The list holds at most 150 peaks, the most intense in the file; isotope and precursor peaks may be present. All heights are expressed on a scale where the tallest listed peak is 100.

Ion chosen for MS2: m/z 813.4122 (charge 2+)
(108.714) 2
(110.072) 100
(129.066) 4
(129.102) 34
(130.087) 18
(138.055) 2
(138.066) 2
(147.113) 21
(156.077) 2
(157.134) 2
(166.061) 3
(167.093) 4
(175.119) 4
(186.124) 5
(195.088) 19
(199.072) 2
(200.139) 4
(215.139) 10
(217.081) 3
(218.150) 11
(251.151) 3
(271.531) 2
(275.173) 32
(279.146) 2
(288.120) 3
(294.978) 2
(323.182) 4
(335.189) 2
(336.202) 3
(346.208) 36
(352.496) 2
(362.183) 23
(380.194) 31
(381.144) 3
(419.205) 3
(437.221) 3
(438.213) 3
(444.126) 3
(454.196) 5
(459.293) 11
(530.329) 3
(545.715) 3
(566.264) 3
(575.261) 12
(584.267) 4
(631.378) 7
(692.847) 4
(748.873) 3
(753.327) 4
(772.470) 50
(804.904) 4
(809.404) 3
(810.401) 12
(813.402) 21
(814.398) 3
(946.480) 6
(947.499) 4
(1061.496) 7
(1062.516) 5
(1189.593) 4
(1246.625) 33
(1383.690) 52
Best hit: EIHGKDEADTALAGAK
Chance of being right: 99%
Modifications: none
Chemical formula: C68H112N20O26
Theoretical neutral mass: 1624.8057 Da
Precursor mass error: +2.6 ppm
Matched intensity: 76%
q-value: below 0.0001
Protein match: Tyrosine--tRNA ligase (tyrS, A0AA87NVM3)
Measured neutral mass: 1624.810 Da
Order not shown by the fragments: E1-I2, K5-D6, E7-D9
Peak annotations: 110.072 is imm(H) | 129.066 is int. AG | 129.102 is y1-18 | 130.087 is y1-17 | 147.113 is y1 | 167.093 is int. HG-28 | 186.124 is int. GK | 195.088 is int. HG | 199.072 is int. DT-18 | 200.139 is y2-18 | 215.139 is a2 | 217.081 is int. DT | 218.150 is y2 | 251.151 is int. IH | 275.173 is y3 | 288.120 is int. ADT | 323.182 is int. HGK | 346.208 is y4 | 362.183 is b3-18 | 380.194 is b3 | 419.205 is b4-18 | 437.221 is b4 | 438.213 is int. HGKD | 459.293 is y5 | 530.329 is y6 | 575.261 is b11-18^2 | 584.267 is b11^2 | 631.378 is y7 | 804.904 is p-17^2 | 946.480 is y10 | 1189.593 is y12 | 1246.625 is y13 | 1383.690 is y14

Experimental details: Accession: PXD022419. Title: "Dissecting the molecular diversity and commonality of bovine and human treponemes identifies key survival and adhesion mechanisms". Recorded for this sample: material: cell pellet. Cleavage enzyme: trypsin. The peptides were measured on Q Exactive.